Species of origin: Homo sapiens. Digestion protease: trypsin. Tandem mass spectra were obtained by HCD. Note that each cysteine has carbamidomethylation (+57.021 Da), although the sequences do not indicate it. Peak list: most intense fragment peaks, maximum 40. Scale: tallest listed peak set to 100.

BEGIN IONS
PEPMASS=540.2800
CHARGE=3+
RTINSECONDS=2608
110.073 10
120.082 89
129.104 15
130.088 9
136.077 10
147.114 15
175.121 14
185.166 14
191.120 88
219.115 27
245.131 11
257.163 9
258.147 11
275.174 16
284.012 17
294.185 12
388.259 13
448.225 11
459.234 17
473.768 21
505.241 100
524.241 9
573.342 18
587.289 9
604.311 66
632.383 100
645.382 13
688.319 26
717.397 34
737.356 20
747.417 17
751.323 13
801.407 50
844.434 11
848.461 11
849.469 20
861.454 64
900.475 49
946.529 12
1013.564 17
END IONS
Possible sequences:
* [+42.0106]-FHGRAFNDPFIQK, 99%
Elemental formula: C76H107N21O19; Calculated monoisotopic mass: 1617.8052 Da; Bonds covered: 6 of 12; Precursor neutral mass: 1617.818 Da; Order not shown by the fragments: F1-F6, P9-F10
Marked peaks:
* 110.073 = H immonium
* 120.082 = F immonium
* 129.104 = y1-H2O
* 130.088 = y1-NH3
* 147.114 = y1
* 257.163 = y2-H2O
* 258.147 = y2-NH3
* 275.174 = y2
* 388.259 = y3
* 632.383 = y5
* 747.417 = y6
* 844.434 = y7-NH3
* 861.454 = y7